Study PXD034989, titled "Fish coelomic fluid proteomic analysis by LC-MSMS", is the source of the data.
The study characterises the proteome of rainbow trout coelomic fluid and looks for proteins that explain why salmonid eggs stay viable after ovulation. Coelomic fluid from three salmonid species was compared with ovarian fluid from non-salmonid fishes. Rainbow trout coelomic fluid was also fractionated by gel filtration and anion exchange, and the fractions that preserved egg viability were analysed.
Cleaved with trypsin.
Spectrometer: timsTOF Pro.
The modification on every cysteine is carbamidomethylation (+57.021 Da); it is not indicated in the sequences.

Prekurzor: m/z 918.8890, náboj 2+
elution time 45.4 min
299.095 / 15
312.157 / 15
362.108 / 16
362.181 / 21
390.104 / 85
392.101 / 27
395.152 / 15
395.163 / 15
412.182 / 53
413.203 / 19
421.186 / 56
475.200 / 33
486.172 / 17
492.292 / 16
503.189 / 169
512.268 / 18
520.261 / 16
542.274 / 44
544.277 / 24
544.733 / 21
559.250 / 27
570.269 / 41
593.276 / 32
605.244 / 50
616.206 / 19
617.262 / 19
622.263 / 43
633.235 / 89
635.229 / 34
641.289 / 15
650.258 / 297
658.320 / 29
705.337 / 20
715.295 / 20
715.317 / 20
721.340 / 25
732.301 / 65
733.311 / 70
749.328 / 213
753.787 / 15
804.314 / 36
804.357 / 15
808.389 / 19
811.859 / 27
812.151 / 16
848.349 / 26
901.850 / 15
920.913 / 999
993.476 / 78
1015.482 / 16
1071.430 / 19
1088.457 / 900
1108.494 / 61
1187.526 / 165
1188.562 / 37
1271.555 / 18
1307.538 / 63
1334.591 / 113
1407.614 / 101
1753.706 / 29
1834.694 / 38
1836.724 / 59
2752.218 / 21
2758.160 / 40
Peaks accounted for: 362.108 a3, 390.104 b3, 421.186 CIF internal, 503.189 b4, 520.261 CIFV internal, 544.733 y10²⁺, 605.244 y5, 622.263 a5, 633.235 b5-NH3, 650.258 b5, 715.295 y6-H2O, 732.301 b6-NH3, 733.311 y6, 749.328 b6, 804.357 y14²⁺, 1071.430 y10-NH3, 1088.457 y10, 1187.526 y11, 1334.591 y12
Best match: DNCIFVPNSGQEDADR
Confidence: 90%
Lower-ranked matches: n/a
Modifications: only the fixed ones
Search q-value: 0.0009
Neutral mass: 1835.763 Da